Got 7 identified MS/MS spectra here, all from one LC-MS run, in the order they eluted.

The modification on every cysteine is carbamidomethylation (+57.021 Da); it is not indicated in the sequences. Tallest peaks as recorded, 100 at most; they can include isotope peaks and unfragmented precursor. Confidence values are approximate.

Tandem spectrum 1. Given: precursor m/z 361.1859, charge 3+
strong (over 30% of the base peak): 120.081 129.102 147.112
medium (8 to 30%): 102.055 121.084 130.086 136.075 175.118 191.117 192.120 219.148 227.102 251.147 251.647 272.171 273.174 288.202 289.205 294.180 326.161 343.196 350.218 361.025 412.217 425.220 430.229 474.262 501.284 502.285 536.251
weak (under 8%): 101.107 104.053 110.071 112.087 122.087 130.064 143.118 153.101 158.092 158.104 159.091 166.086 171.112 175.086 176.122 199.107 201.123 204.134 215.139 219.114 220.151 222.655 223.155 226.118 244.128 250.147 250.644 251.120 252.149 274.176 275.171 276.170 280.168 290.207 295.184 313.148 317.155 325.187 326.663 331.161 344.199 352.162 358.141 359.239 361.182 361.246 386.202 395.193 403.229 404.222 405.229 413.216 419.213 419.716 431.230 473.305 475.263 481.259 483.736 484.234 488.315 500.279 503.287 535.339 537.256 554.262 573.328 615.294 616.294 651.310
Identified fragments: 147.112 is y1 | 294.180 is y2 | 425.220 is y3 | 554.262 is y4 | 651.310 is y5 | 326.161 is y5^2 | 419.213 is y7^2 | 244.128 is b2 | 343.196 is b3 | 430.229 is b4 | 129.102 is y1-H2O | 130.086 is y1-NH3 | 276.170 is y2-H2O | 536.251 is y4-H2O | 317.155 is y5-H2O^2 | 226.118 is b2-H2O | 227.102 is b2-NH3 | 325.187 is b3-H2O | 412.217 is b4-H2O | 101.107 is a1 | 358.141 is internal-PEM | 102.055 is E immonium | 104.053 is M immonium | 120.081 is F immonium | 121.084 is F immonium iso1 | 122.087 is F immonium iso2 | 295.184 is y2 iso1 | 326.663 is y5^2 iso1 | 344.199 is b3 iso1 | 413.216 is b4-H2O iso1 | 419.716 is y7^2 iso1 | 431.230 is b4 iso1 | 537.256 is y4-H2O iso1
Sequence: KDVSPEMFK with an M+1 precursor
Confidence in the match: 99%
Competing matches: n/a
Bonds covered: 7 of 8
Observed mass: 1080.536 Da (M+1 peak)
Residues the ladder does not order: K1-D2

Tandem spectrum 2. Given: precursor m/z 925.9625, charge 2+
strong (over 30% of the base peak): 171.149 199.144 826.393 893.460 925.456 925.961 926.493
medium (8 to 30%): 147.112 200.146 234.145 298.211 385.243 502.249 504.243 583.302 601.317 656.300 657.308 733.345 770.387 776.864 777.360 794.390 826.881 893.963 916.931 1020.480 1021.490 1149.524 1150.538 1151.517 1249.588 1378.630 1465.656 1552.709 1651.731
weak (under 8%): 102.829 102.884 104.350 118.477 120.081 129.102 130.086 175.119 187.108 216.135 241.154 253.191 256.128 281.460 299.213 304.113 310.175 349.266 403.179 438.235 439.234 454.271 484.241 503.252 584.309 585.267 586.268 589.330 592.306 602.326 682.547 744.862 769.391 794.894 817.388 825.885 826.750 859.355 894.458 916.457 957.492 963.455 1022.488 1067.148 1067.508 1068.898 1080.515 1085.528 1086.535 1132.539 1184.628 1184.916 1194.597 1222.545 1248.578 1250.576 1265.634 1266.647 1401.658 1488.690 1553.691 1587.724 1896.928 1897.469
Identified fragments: 147.112 is y1 | 234.145 is y2 | 438.235 is y4 | 585.267 is y5 | 656.300 is y6 | 769.391 is y7 | 963.455 is y9 | 1020.480 is y10 | 1149.524 is y11 | 1248.578 is y12 | 825.885 is y16^2 | 199.144 is b2 | 298.211 is b3 | 385.243 is b4 | 601.317 is b6 | 1080.515 is b11 | 129.102 is y1-H2O | 130.086 is y1-NH3 | 216.135 is y2-H2O | 592.306 is y6-CH4SO | 1085.528 is y11-CH4SO | 817.388 is y16-NH3^2 | 454.271 is b5-H2O | 583.302 is b6-H2O | 171.149 is a2 | 916.457 is precursor-NH3^2 | 304.113 is internal-SSE | 403.179 is internal-VSSE | 120.081 is F immonium | 200.146 is b2 iso1 | 299.213 is b3 iso1 | 584.309 is b6-H2O iso1 | 586.268 is y5 iso1 | 657.308 is y6 iso1 | 826.393 is y16^2 iso1 | 1021.490 is y10 iso1 | 1022.488 is y10 iso2 | 1086.535 is y11-CH4SO iso1 | 1249.588 is y12 iso1
Sequence: VVVSSEVEGGHLAM[Oxidation]GFSK with an M+2 precursor
Confidence in the match: 99%
Competing matches: n/a
Bonds covered: 13 of 17
Observed mass: 1849.910 Da (M+2 peak)
Residues the ladder does not order: S5-E6, G10-H11, G15-F16

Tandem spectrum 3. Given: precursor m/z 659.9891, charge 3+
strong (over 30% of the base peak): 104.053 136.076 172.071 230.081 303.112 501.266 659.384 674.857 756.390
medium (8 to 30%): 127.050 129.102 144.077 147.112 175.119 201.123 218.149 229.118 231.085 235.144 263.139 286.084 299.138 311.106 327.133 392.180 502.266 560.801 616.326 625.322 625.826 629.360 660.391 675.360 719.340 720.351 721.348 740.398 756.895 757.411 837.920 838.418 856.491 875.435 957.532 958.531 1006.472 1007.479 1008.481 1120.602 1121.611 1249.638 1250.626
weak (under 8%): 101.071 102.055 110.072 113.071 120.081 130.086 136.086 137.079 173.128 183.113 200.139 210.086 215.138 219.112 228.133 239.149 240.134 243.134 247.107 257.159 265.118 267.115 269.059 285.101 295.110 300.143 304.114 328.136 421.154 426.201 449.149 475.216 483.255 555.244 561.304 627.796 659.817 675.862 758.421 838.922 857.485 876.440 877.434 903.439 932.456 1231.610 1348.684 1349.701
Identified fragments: 147.112 is y1 | 218.149 is y2 | 501.266 is y5 | 629.360 is y6 | 757.411 is y7 | 856.491 is y8 | 957.532 is y9 | 1120.602 is y10 | 560.801 is y10^2 | 1249.638 is y11 | 625.322 is y11^2 | 674.857 is y12^2 | 756.390 is y13^2 | 837.920 is y14^2 | 903.439 is y15^2 | 172.071 is b2 | 303.112 is b3 | 129.102 is y1-H2O | 130.086 is y1-NH3 | 200.139 is y2-H2O | 201.123 is y2-NH3 | 483.255 is y5-H2O | 740.398 is y7-NH3 | 285.101 is b3-H2O | 286.084 is b3-NH3 | 449.149 is b4-NH3 | 144.077 is a2 | 228.133 is internal-VQ | 229.118 is internal-VE | 235.144 is internal-YV-CO | 247.107 is internal-YT-H2O | 257.159 is internal-QK | 263.139 is internal-YV | 265.118 is internal-YT | 267.115 is internal-MY-CO | 295.110 is internal-MY | 299.138 is internal-YY-CO | 327.133 is internal-YY | 392.180 is internal-YVE | 426.201 is internal-YYV | 555.244 is internal-YYVE | 101.071 is Q immonium | 102.055 is E immonium | 104.053 is M immonium | 136.076 is Y immonium | 137.079 is Y immonium iso1 | 300.143 is internal-YY-CO iso1 | 304.114 is b3 iso1 | 328.136 is internal-YY iso1 | 502.266 is y5 iso1 | 561.304 is y10^2 iso1 | 625.826 is y11^2 iso1 | 675.360 is y12^2 iso1 | 675.862 is y12^2 iso2 | 756.895 is y13^2 iso1 | 758.421 is y7 iso1 | 838.418 is y14^2 iso1 | 838.922 is y14^2 iso2 | 958.531 is y9 iso1 | 1121.611 is y10 iso1
Sequence: NGMYYVEYTVQKPGEAK with an M+1 precursor
Confidence in the match: 99%
Competing matches: n/a
Bonds covered: 13 of 16
Observed mass: 1976.945 Da (M+1 peak)
Residues the ladder does not order: N1-G2, P13-E15

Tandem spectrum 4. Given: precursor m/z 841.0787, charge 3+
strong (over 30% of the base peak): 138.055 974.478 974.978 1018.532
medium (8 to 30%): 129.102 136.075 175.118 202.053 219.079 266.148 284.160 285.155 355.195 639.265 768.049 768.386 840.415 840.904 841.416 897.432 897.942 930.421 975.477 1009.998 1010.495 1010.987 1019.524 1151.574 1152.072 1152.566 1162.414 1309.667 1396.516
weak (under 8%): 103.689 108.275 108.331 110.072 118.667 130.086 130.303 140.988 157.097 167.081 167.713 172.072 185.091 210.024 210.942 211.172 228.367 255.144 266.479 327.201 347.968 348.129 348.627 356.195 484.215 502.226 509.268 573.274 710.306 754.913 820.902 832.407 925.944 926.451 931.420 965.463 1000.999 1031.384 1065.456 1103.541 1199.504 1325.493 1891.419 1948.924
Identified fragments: 175.118 is y1 | 1018.532 is y10 | 1309.667 is y12 | 897.432 is y18^2 | 925.944 is y19^2 | 974.478 is y20^2 | 1009.998 is y21^2 | 1151.574 is y24^2 | 768.049 is y24^3 | 219.079 is b2 | 502.226 is b5 | 573.274 is b6 | 965.463 is y20-H2O^2 | 1000.999 is y21-H2O^2 | 484.215 is b5-H2O | 509.268 is b6-CH4SO | 266.148 is internal-PSV-H2O | 284.160 is internal-PSV | 355.195 is internal-PSVA | 136.075 is Y immonium | 356.195 is internal-PSVA iso1 | 768.386 is y24^3 iso1 | 926.451 is y19^2 iso1 | 974.978 is y20^2 iso1 | 975.477 is y20^2 iso2 | 1010.495 is y21^2 iso1 | 1152.072 is y24^2 iso1 | 1152.566 is y24^2 iso2
Sequence: AM[Oxidation]PSVAPGPGASGDYKPATGGAIFER with an M+1 precursor
Confidence in the match: 90%
Competing matches: n/a
Bonds covered: 8 of 25
Observed mass: 2520.214 Da (M+1 peak)
Residues the ladder does not order: A1-M2, P3-V5, P9-D14, Y15-K16, P17-E25

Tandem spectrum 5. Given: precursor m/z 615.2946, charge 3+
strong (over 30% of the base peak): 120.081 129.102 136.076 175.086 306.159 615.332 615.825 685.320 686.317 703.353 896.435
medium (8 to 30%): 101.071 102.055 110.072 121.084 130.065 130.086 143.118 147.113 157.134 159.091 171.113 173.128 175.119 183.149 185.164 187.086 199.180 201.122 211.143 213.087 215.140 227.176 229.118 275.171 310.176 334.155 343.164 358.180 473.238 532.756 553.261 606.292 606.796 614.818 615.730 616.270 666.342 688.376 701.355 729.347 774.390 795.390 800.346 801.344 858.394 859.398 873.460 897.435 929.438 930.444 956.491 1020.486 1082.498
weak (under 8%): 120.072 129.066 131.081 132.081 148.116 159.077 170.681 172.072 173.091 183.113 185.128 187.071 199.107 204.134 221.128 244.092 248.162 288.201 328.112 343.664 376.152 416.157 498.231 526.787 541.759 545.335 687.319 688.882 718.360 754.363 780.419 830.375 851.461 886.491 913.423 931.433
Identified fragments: 147.113 is y1 | 310.176 is y2 | 473.238 is y3 | 685.320 is y5 | 343.164 is y5^2 | 800.346 is y6 | 913.423 is y7 | 201.122 is b2 | 729.347 is b6 | 858.394 is b7 | 929.438 is b8 | 129.102 is y1-H2O | 130.086 is y1-NH3 | 334.155 is y5-H2O^2 | 183.113 is b2-H2O | 173.128 is a2 | 328.112 is internal-DPD | 376.152 is internal-PDY | 416.157 is internal-YHD | 102.055 is E immonium | 110.072 is H immonium | 136.076 is Y immonium | 148.116 is y1 iso1 | 343.664 is y5^2 iso1 | 686.317 is y5 iso1 | 687.319 is y5 iso2 | 801.344 is y6 iso1 | 859.398 is b7 iso1 | 930.444 is b8 iso1
Sequence: VTYHDIEAIDPDYYK with an M+2 precursor
Confidence in the match: 99%
Competing matches: n/a
Bonds covered: 9 of 14
Observed mass: 1842.862 Da (M+2 peak)
Residues the ladder does not order: V1-T2, Y3-I6, P11-D12

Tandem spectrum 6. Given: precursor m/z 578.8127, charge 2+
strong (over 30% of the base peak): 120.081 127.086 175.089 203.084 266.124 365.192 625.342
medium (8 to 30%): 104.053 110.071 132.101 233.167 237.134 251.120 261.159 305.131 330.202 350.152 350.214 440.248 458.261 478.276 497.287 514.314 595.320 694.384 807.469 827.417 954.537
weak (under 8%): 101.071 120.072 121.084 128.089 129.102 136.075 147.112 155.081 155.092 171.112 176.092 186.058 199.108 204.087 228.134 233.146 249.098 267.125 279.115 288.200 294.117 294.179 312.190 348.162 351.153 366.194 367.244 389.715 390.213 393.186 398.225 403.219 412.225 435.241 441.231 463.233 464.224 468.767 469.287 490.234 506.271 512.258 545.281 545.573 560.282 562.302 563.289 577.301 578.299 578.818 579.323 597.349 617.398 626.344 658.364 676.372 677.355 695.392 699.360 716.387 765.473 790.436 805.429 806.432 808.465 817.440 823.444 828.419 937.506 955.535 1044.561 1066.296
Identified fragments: 132.101 is y1 | 233.146 is y2 | 330.202 is y3 | 458.261 is y4 | 595.320 is y5 | 694.384 is y6 | 807.469 is y7 | 954.537 is y8 | 203.084 is b2 | 350.152 is b3 | 463.233 is b4 | 562.302 is b5 | 699.360 is b6 | 827.417 is b7 | 312.190 is y3-H2O | 440.248 is y4-H2O | 441.231 is y4-NH3 | 676.372 is y6-H2O | 677.355 is y6-NH3 | 790.436 is y7-NH3 | 937.506 is y8-NH3 | 468.767 is y8-H2O^2 | 175.089 is a2 | 435.241 is a4 | 171.112 is internal-PT-CO | 199.108 is internal-PT | 237.134 is internal-VH | 251.120 is internal-MF-CO | 261.159 is internal-FI | 266.124 is internal-HQ | 279.115 is internal-MF | 350.214 is internal-IVH | 365.192 is internal-VHQ | 464.224 is internal-HQPT | 478.276 is internal-IVHQ | 497.287 is internal-FIVH | 101.071 is Q immonium | 104.053 is M immonium | 110.071 is H immonium | 120.081 is F immonium | 121.084 is F immonium iso1 | 176.092 is a2 iso1 | 204.087 is b2 iso1 | 267.125 is internal-HQ iso1 | 351.153 is b3 iso1 | 366.194 is internal-VHQ iso1 | 695.392 is y6 iso1 | 808.465 is y7 iso1 | 828.419 is b7 iso1 | 955.535 is y8 iso1
Sequence: AMFIVHQPTL
Confidence in the match: 99%
Competing matches: n/a
Bonds covered: 8 of 9
Observed mass: 1155.611 Da
Residues the ladder does not order: A1-M2

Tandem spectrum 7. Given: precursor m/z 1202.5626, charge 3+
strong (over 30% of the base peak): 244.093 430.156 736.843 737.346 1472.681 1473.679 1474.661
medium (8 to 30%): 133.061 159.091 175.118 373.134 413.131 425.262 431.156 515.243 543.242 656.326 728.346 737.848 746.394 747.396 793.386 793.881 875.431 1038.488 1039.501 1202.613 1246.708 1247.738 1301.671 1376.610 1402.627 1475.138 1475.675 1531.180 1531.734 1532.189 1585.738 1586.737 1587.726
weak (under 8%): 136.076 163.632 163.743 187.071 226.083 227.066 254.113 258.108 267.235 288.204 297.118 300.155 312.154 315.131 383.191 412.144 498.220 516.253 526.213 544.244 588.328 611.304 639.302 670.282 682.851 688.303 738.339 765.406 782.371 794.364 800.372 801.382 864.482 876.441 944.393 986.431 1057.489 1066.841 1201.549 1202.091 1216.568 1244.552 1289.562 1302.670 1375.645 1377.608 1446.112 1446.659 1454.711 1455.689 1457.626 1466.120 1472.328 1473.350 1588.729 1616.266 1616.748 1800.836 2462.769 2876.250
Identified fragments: 175.118 is y1 | 288.204 is y2 | 425.262 is y3 | 588.328 is y4 | 746.394 is y6 | 875.431 is y7 | 1038.488 is y8 | 1375.645 is y11 | 1472.681 is y12 | 736.843 is y12^2 | 1585.738 is y13 | 793.386 is y13^2 | 244.093 is b2 | 373.134 is b3 | 430.156 is b4 | 543.242 is b5 | 656.326 is b6 | 800.372 is b8 | 226.083 is b2-H2O | 227.066 is b2-NH3 | 412.144 is b4-H2O | 413.131 is b4-NH3 | 526.213 is b5-NH3 | 639.302 is b6-NH3 | 782.371 is b8-H2O | 1039.501 is b11-H2O | 515.243 is a5 | 1201.549 is precursor^3 | 187.071 is internal-EG | 258.108 is internal-QE | 297.118 is internal-QEG-H2O | 300.155 is internal-EGI | 315.131 is internal-QEG | 431.156 is internal-EWD | 136.076 is Y immonium | 159.091 is W immonium | 544.244 is b5 iso1 | 737.346 is y12^2 iso1 | 737.848 is y12^2 iso2 | 747.396 is y6 iso1 | 793.881 is y13^2 iso1 | 801.382 is b8 iso1 | 876.441 is y7 iso1 | 1473.679 is y12 iso1 | 1586.737 is y13 iso1
Sequence: DQEGILGSSGIDSAGTEWDVIPSSYYEGTYHIR with an M+3 precursor
Confidence in the match: 99%
Competing matches: n/a
Bonds covered: 16 of 32
Observed mass: 3604.666 Da (M+3 peak)
Residues the ladder does not order: D1-Q2, G7-S8, S9-V20, S23-Y25, G28-T29

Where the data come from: The biological source of the sample is Marchantia polymorpha. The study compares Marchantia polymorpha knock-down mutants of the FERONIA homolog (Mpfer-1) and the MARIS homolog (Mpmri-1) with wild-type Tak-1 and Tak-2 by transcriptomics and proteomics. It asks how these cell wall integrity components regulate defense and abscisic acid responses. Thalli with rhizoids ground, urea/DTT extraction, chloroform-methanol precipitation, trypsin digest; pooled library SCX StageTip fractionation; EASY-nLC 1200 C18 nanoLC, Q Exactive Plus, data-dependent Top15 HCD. Conditions of this sample: run type: fraction series; material: thallus with rhizoids; pooled conditions: Tak-1, Tak-2, Mpfer-1, Mpmri-1; extract: strong cation exchange fractionation; fraction: SCX fraction 8. Proteins were subjected to digestion with trypsin. Instrument: Q Exactive Plus (fragmentation by HCD).